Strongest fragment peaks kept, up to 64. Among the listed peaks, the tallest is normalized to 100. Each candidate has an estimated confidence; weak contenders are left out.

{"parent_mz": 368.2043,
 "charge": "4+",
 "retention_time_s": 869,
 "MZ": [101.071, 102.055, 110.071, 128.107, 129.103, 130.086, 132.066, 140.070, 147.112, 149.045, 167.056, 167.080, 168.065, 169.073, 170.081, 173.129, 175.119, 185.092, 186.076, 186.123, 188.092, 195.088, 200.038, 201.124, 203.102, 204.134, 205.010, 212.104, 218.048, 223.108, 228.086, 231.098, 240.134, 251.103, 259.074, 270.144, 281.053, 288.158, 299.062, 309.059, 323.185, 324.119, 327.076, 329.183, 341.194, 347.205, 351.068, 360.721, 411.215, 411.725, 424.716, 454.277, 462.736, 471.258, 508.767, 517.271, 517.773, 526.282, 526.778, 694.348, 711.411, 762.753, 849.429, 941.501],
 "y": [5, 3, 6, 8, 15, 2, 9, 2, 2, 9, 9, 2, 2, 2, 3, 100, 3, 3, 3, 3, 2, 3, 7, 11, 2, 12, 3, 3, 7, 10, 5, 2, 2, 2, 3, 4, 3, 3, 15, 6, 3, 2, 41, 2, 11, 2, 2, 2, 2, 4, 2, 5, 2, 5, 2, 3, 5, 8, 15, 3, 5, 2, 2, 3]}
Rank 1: SISIQTEEKIHGK
Conf.: 0.99
Modifications: none
Elemental formula: C63H108N18O22
Calculated mass: 1468.7886 Da
Precursor mass error: -0.3 ppm
Intensity explained: 56%
Backbone bonds with an ion: 8 of 12
Organism: Homo sapiens
Precursor neutral mass: 1468.788 Da
Specificity: one end was not made by the enzyme
Order not fixed by the main ion series: S1-I2, I4-Q5, T6-E7, E8-K9
Explained peaks: y1 at 147.112, y2 at 204.134, y3 at 341.194, y4 at 454.277, y6 at 711.411, y8 at 941.501, y8++ at 471.258, b2 at 201.124, b3 at 288.158, b9++ at 508.767, y1-H2O at 129.103, y1-NH3 at 130.086, y2-H2O at 186.123, y3-H2O at 323.185, y6-H2O++ at 347.205, y7-H2O++ at 411.725, y8-NH3++ at 462.736, y9-H2O++ at 526.282, y9-NH3++ at 526.778, b3-H2O at 270.144, a2 at 173.129, HG internal at 195.088, TE-CO internal at 203.102, TE internal at 231.098, SIQ internal at 329.183, immonium Q at 101.071, immonium E at 102.055, immonium H at 110.071

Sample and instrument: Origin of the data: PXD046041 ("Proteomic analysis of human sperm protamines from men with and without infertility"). The sample analysed here came from Homo sapiens. Recorded for this sample: material: sperm; extract: acid-extracted protamines, gel bands of protamine 1 and 2. Proteins were cut into peptides with trypsin. The data come from Orbitrap Fusion Lumos.